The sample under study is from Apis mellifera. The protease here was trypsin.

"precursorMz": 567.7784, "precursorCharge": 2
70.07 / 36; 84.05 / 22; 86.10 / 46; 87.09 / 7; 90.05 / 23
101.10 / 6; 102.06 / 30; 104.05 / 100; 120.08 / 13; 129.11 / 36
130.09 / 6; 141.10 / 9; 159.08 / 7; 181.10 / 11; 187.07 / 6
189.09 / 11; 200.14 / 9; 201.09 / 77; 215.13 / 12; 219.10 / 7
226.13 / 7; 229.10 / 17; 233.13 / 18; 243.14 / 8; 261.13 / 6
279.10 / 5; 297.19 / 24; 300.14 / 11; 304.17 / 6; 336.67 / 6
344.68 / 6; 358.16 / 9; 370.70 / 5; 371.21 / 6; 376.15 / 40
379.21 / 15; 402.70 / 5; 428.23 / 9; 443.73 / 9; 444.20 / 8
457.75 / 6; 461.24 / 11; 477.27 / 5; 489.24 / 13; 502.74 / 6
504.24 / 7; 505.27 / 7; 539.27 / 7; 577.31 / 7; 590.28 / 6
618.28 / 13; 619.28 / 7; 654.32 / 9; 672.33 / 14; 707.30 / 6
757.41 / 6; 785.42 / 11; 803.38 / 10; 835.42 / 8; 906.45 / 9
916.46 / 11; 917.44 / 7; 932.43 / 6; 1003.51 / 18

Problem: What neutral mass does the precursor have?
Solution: The m/z less the proton mass (1.00728), all multiplied by 2, is 1133.542 Da.

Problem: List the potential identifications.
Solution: {"MPAKPYDLEA": "99%"}

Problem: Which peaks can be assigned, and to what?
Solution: 70.07: imm P | 86.10: imm L/I | 90.05: y1 | 102.06: imm E | 104.05: imm M | 200.14: int(AK) | 201.09: y2-18 | 215.13: int(LE-28) | 219.10: y2 | 229.10: b2 | 243.14: int(LE) | 279.10: int(YD) | 297.19: int(PAK) | 300.14: b3 | 344.68: b6^2 | 358.16: int(DLE) | 376.15: int(PYD) | 428.23: b4 | 489.24: int(PYDL) | 504.24: int(KPYD) | 618.28: int(PYDLE) | 619.28: int(PYDLE)+i | 672.33: int(PAKPYD) | 707.30: y6 | 803.38: b7 | 835.42: y7 | 906.45: y8 | 916.46: b8 | 1003.51: y9

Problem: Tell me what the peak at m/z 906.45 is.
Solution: The ion y8 gives the peak at m/z 906.45; it corresponds to the last 8 residues (AKPYDLEA), charge 1+.

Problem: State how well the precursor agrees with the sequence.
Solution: Calc. m/z 567.7786, error -0.4 ppm.

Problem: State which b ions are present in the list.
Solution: b2, b3, b4, b6, b7 and b8.

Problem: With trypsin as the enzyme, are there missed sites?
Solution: The peptide contains none.